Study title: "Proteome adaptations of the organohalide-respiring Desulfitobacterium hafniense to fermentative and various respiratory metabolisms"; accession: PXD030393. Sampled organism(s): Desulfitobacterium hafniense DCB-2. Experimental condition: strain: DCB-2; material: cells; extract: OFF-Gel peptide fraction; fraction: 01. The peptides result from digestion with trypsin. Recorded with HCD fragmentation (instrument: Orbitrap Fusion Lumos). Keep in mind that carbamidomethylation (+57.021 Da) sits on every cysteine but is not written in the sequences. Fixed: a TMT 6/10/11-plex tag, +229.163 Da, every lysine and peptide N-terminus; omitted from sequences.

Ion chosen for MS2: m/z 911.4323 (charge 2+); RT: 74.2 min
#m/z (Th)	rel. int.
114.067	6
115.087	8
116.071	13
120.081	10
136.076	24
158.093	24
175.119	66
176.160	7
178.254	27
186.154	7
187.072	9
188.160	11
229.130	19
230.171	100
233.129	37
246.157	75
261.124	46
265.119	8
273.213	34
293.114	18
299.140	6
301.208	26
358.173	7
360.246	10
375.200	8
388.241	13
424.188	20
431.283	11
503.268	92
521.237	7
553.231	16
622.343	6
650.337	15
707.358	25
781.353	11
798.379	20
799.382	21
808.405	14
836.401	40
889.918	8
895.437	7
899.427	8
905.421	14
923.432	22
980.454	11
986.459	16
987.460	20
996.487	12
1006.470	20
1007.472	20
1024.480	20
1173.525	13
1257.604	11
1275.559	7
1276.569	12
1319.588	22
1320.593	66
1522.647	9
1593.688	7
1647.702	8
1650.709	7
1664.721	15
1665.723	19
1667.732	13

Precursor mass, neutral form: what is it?
1820.850 Da, calculated as (m/z − 1.00728) × 2.

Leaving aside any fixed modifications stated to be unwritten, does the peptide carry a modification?
No, there is none to report.

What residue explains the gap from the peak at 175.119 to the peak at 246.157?
With a residue mass of 71.037, alanine (A) matches the gap of 71.038.

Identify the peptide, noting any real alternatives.
ASDFGESTPYYEAR - 99%

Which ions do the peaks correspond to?
immonium F 120.081
immonium Y 136.076
y1-NH3 158.093
y1 175.119
GE internal 187.072
y2-NH3 229.130
intact tag 230.171
PY-CO internal 233.129
y2 246.157
PY internal 261.124
YE-CO internal 265.119
a1 273.213
YE internal 293.114
b1 301.208
y3-NH3 358.173
a2 360.246
y3 375.200
b2 388.241
PYY internal 424.188
b3 503.268
y4-NH3 521.237
PYYE internal 553.231
a4 622.343
b4 650.337
b5 707.358
y6-NH3 781.353
y6 798.379
a6 808.405
b6 836.401
a7 895.437
y7 899.427
b7-H2O 905.421
b7 923.432
y8 986.459
a8 996.487
b8-H2O 1006.470
b8-H2O+i 1007.472
b8 1024.480
y11 1319.588